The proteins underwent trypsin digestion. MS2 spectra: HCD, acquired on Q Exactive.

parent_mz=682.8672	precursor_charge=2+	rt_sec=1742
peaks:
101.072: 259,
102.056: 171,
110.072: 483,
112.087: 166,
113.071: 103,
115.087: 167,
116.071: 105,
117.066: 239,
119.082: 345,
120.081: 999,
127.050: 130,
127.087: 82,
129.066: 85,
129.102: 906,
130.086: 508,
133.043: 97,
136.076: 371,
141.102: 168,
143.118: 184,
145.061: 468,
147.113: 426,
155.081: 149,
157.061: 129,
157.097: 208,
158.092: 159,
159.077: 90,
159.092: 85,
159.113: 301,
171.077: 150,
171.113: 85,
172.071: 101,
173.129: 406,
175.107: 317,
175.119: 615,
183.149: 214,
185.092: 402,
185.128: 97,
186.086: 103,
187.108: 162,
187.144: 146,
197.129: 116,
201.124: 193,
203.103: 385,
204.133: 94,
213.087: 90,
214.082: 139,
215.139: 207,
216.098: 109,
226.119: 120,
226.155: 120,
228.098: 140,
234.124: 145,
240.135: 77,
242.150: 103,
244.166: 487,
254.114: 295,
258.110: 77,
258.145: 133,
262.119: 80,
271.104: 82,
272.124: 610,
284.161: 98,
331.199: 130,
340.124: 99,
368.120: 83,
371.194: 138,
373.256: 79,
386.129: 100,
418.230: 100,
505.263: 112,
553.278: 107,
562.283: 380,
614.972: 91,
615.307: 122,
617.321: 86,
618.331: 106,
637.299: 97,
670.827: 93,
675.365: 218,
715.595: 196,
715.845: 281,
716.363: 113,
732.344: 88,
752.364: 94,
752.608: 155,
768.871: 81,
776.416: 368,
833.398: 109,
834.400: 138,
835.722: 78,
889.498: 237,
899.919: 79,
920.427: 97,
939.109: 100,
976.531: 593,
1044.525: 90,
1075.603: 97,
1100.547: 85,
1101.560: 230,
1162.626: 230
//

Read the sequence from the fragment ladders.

The 2+ precursor at m/z 682.8672 corresponds to a neutral mass of 1363.720 Da.

Reading from the C-terminal end, the y series starts at water plus a proton (19.018):
y1 147.113: +128.095 = K
y2 244.166: +97.053 = P
y3 331.199: +87.033 = S
y4 418.230: +87.031 = S
y5 505.263: +87.033 = S
y6 562.283: +57.020 = G
y7 675.365: +113.082 = L/I
y8 776.416: +101.051 = T
y9 889.498: +113.082 = L/I
y10 976.531: +87.033 = S
y11 1075.603: +99.072 = V
y12 1162.626: +87.023 = S
Delta mass, final y ion to intact peptide (MH+): 202.10 = perhaps T + T

These steps get as far as [202.10]SVSLTLGSSSPK, leaving the gaps open. Each L may be isoleucine.

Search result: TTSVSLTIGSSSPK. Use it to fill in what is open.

Gap 202.10 -> TT (202.095)
Its calculated mass is 1363.719 Da, and the precursor gives 1363.720.

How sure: 0.99
Interpreted peaks: 129.102 (y1-H2O), 130.086 (y1-NH3), 147.113 (y1), 175.107 (a2), 185.092 (b2-H2O), 203.103 (b2), 226.155 (y2-H2O), 240.135 (internal-IGS-H2O), 244.166 (y2), 258.145 (internal-IGS), 272.124 (b3-H2O), 331.199 (y3), 371.194 (b4-H2O), 418.230 (y4), 505.263 (y5), 562.283 (y6), 675.365 (y7), 776.416 (y8), 889.498 (y9), 976.531 (y10), 1075.603 (y11), 1162.626 (y12)